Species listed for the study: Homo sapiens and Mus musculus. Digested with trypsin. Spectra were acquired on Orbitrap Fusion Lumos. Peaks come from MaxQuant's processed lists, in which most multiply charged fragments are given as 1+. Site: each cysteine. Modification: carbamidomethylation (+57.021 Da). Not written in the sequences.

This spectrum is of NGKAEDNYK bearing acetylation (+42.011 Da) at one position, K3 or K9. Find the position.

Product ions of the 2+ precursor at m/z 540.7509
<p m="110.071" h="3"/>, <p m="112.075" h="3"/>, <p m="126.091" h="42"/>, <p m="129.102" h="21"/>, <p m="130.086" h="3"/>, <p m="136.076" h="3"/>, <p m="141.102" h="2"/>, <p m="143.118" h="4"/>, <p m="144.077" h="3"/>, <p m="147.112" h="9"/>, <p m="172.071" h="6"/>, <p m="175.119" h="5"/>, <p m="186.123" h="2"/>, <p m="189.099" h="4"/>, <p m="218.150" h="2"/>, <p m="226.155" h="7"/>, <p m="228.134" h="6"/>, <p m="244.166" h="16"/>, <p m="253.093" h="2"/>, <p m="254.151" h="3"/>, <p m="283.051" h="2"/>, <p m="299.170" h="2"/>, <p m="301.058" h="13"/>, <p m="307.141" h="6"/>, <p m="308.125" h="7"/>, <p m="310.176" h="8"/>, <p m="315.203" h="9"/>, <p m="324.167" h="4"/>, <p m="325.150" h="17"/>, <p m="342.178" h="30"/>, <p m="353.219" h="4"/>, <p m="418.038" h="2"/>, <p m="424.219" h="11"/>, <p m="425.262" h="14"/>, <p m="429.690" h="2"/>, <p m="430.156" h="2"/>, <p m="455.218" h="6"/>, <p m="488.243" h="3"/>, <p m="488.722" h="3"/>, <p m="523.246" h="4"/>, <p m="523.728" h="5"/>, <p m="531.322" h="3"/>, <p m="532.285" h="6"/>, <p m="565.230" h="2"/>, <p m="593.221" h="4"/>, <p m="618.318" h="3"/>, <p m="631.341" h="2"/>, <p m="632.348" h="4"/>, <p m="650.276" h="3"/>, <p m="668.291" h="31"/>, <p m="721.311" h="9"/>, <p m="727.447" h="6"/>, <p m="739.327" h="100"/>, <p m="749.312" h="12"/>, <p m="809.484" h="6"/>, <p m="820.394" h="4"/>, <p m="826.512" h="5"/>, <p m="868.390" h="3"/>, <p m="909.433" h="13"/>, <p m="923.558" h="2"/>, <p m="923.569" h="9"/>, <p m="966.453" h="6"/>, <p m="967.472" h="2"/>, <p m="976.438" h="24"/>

Ion evidence (b_3 at 342.178, y_5 at 668.291 and y_6 at 739.327) fits K3, not K9. Site = K3; peptide = NGK(ac)AEDNYK.

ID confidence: fairly confident
Annotated peaks:
| m/z | ion |
|---|---|
| 126.091 | Imm-K(ac)-NH3 |
| 129.102 | y_1-H2O |
| 130.086 | y_1-NH3 |
| 136.076 | Imm-Y |
| 143.118 | Imm-K(ac) |
| 144.077 | a_2 |
| 147.112 | y_1 |
| 172.071 | b_2 |
| 228.134 | int. GK(ac) |
| 299.170 | int. GK(ac)A |
| 310.176 | y_2 |
| 324.167 | b_3-H2O |
| 325.150 | b_3-NH3 |
| 342.178 | b_3 |
| 424.219 | y_3 |
| 430.156 | int. AEDN |
| 455.218 | y_7^2+ |
| 650.276 | y_5-H2O |
| 668.291 | y_5 |
| 721.311 | y_6-H2O |
| 739.327 | y_6 |
| 909.433 | y_7 |
| 966.453 | y_8 |